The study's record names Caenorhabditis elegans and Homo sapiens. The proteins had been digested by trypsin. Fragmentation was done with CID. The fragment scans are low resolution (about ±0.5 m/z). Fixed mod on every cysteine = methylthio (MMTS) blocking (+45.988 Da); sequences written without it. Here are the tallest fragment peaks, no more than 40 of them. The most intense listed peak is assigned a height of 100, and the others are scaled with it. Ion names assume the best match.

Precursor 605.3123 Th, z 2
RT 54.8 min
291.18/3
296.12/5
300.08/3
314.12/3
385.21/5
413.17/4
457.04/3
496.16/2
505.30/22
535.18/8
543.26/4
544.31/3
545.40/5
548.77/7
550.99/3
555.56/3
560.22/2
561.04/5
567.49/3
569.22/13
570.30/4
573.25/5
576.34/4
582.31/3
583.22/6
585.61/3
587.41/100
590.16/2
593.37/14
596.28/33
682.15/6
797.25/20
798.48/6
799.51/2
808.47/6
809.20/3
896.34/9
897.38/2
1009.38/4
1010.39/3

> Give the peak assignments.
291.18 (y3+) | 535.18 (y5+) | 682.15 (y6+) | 797.25 (y7+) | 896.34 (y8+) | 1009.38 (y9+) | 505.30 (y9++) | 548.77 (y10++) | 314.12 (b3+) | 413.17 (b4+) | 296.12 (b3-H2O+) | 385.21 (a4+) | 596.28 (precursor-H2O++) | 897.38 (y8+ isotope)

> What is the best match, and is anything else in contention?
1. ISLVDM(ox)PFGSK	very high

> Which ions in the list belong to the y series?
y3, y5, y6, y7, y8, y9 and y10.